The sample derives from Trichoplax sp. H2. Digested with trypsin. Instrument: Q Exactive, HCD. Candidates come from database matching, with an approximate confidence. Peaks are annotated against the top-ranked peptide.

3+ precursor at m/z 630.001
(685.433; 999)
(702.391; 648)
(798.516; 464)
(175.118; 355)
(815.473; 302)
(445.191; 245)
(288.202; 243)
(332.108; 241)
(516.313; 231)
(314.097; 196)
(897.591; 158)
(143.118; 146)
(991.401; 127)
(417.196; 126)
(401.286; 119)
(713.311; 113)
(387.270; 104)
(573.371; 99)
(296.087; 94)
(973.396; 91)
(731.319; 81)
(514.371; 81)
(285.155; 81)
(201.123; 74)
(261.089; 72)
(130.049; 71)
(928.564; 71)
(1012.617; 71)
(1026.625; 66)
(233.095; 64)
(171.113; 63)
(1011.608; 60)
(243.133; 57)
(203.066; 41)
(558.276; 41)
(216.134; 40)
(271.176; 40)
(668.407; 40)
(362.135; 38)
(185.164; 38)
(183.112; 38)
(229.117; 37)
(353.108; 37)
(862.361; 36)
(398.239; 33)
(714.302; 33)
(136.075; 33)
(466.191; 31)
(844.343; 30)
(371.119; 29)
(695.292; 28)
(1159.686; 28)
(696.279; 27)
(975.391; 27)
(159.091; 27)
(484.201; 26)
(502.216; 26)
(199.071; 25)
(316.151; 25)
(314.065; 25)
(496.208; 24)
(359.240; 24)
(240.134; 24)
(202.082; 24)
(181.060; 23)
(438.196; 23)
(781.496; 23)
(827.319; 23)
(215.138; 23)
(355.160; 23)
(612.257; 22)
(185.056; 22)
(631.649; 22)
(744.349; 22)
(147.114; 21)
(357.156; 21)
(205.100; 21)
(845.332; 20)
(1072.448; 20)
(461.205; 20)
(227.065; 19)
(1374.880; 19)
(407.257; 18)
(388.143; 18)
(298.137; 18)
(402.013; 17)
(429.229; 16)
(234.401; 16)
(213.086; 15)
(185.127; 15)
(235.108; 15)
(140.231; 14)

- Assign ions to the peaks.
    175.118 y1
  288.202 y2
  401.286 y3
  514.371 y4
  685.433 y6
  798.516 y7
  897.591 y8
  1026.625 y9
  388.143 b4
  731.319 b7
  862.361 b8
  991.401 b9
  271.176 y2-NH3
  668.407 y6-NH3
  781.496 y7-NH3
  227.065 b2-NH3
  371.119 b4-NH3
  484.201 b5-NH3
  612.257 b6-H2O
  713.311 b7-H2O
  844.343 b8-H2O
  845.332 b8-NH3
  973.396 b9-H2O
  1072.448 b10-H2O
  143.118 int(LG-CO)
  171.113 int(LG)
  183.112 int(SL-H2O)
  201.123 int(SL)
  205.100 int(TM-CO)
  215.138 int(LE-CO)
  229.117 int(EV)
  233.095 int(TM)
  243.133 int(LE)
  261.089 int(ME)
  285.155 int(LGN)
  362.135 int(ETM)
  398.239 int(LGNL)
  461.205 int(TMEV)

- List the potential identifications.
  QDGSLETMEVLGNLILR (very high)

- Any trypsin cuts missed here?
  No site was missed.